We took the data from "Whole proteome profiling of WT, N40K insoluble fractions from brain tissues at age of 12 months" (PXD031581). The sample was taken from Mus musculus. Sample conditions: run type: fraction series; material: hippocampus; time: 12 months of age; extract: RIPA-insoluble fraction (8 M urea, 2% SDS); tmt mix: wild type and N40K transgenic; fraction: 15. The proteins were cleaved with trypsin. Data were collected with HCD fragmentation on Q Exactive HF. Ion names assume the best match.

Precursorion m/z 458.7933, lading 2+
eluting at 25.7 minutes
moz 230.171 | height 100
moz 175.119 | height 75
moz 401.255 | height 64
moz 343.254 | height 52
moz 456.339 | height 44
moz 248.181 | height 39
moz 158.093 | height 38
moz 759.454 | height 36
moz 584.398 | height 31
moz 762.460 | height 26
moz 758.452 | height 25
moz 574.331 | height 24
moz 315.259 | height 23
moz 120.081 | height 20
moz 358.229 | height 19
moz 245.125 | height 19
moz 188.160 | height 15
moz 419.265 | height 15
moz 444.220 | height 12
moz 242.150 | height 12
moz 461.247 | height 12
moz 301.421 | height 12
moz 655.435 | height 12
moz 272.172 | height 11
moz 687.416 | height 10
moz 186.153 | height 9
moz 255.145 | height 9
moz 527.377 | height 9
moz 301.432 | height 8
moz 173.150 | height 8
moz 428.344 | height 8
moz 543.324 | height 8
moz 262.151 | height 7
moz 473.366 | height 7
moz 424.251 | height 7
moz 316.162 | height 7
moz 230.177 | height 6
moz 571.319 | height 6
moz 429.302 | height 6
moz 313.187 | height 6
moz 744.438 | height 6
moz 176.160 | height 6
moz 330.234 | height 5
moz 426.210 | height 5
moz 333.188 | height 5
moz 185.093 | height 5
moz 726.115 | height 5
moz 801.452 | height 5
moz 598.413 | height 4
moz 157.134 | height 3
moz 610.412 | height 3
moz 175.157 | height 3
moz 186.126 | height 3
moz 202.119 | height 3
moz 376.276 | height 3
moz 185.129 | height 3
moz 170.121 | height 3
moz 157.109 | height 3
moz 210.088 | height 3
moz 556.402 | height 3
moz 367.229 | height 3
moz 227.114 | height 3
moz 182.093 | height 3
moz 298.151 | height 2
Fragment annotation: 230.171 is intact tag | 175.119 is y1 | 343.254 is b1 | 456.339 is b2 | 158.093 is y1-NH3 | 574.331 is y6 | 315.259 is a1 | 245.125 is y2-NH3 | 444.220 is y5-NH3 | 461.247 is y5 | 655.435 is b5 | 527.377 is b3 | 428.344 is a2 | 262.151 is y2 | 313.187 is int. IAAG | 598.413 is b4 | 157.109 is y1-H2O
Matches:
* [+229.1629]-IIAAGSR (50%)
* [+229.1629]-LLAAGSR (50%)